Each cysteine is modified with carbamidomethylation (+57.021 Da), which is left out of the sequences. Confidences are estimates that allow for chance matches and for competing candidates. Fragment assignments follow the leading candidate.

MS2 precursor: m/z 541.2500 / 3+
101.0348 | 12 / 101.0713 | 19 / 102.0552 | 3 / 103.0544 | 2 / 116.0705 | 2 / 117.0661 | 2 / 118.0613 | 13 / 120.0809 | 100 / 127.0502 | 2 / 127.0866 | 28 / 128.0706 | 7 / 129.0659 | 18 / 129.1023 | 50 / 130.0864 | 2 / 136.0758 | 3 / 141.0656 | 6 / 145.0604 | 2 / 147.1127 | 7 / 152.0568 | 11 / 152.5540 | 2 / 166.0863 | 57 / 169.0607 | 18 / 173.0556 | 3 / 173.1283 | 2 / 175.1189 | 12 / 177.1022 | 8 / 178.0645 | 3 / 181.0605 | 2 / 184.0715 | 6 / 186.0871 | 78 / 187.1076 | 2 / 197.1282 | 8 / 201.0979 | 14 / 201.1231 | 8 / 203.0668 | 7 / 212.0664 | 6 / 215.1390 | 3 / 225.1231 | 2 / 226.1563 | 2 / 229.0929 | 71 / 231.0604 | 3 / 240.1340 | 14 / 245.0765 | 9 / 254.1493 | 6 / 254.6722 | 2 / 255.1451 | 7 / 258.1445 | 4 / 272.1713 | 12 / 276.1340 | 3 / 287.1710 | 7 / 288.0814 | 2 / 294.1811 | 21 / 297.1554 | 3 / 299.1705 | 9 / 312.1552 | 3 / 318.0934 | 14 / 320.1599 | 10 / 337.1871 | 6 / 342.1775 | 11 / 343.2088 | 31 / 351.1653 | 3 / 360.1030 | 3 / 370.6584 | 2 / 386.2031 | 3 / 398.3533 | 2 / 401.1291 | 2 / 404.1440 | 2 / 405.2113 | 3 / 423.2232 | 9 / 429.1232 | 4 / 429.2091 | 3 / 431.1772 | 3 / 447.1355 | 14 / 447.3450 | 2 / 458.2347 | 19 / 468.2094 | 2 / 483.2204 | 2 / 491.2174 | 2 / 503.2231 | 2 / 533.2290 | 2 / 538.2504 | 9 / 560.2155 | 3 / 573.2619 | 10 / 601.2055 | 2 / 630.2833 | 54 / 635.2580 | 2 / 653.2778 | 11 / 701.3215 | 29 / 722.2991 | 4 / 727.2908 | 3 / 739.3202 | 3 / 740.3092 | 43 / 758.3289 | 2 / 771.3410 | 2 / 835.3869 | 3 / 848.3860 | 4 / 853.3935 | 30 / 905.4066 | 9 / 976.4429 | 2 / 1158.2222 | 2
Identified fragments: y1+ +R (175.1189), y2+ +P (272.1713), y3+ +A (343.2088), y4+ +D (458.2347), y5+ +D (573.2619), y6+ +G (630.2833), y7+ +A (701.3215), y7++ (351.1653), y8+ +F (848.3860), y9+ +G (905.4066), y10+ +A (976.4429), b1+ +[Carbamyl]-G (101.0348), y2-NH3+ (255.1451), int. SGL-H2O (240.1340), int. SGL (258.1445), int. AGF (276.1340), int. GDD (288.0814), imm F (120.0809)
Top candidate: [Carbamyl]-GSGLCKAGFAGDDAPR
Estimated probability: 0.75
Other candidates: GSGLCK[Carbamyl]AGFAGDDAPR [0.25]
Measured neutral mass: 1620.728 Da

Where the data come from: Source organism: Homo sapiens. Fragmentation | HCD.